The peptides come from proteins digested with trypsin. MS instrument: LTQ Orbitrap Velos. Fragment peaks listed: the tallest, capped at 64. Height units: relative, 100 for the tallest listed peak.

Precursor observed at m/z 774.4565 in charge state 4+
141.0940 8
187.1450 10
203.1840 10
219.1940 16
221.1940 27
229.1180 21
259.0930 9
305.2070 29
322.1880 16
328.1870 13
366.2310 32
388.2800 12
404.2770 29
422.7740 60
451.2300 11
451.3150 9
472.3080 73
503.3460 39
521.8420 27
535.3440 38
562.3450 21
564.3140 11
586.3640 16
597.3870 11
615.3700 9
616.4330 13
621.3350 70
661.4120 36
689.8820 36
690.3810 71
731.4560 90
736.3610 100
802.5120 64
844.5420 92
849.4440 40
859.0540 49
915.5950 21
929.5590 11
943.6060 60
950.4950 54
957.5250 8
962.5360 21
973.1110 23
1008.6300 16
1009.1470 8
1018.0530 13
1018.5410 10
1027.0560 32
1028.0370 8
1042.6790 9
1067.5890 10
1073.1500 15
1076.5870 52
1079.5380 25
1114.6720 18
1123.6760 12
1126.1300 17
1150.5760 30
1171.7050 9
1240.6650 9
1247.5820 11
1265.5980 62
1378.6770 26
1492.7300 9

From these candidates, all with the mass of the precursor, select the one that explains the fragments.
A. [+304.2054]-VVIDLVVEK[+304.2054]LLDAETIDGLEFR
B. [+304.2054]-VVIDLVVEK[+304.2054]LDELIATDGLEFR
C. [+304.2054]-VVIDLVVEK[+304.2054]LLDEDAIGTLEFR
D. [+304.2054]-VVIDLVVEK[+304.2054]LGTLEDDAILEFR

Option A, [+304.2054]-VVIDLVVEK[+304.2054]LLDAETIDGLEFR. Matching b and y ions: 30 for A, 20 for B, 22 for C and 18 for D.

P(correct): 99%
Ion assignments:
| m/z | ion |
|---|---|
| 229.1180 | int(ID) |
| 322.1880 | y2 |
| 328.1870 | int(VID) |
| 404.2770 | b1 |
| 451.2300 | y3 |
| 503.3460 | b2 |
| 562.3450 | int(EK[+304.2054]) |
| 564.3140 | y4 |
| 616.4330 | b3 |
| 621.3350 | y5 |
| 731.4560 | b4 |
| 736.3610 | y6 |
| 802.5120 | b9++ |
| 844.5420 | b5 |
| 849.4440 | y7 |
| 859.0540 | b10++ |
| 915.5950 | b11++ |
| 943.6060 | b6 |
| 950.4950 | y8 |
| 962.5360 | y14++ |
| 973.1110 | b12++ |
| 1008.6300 | b13++ |
| 1018.0530 | y15-H2O++ |
| 1018.5410 | y15-NH3++ |
| 1027.0560 | y15++ |
| 1042.6790 | b7 |
| 1067.5890 | y16-H2O++ |
| 1073.1500 | b14++ |
| 1076.5870 | y16++ |
| 1079.5380 | y9 |
| 1114.6720 | b15-H2O++ |
| 1123.6760 | b15++ |
| 1126.1300 | y17++ |
| 1150.5760 | y10 |
| 1171.7050 | b8 |
| 1247.5820 | y11-H2O |
| 1265.5980 | y11 |
| 1378.6770 | y12 |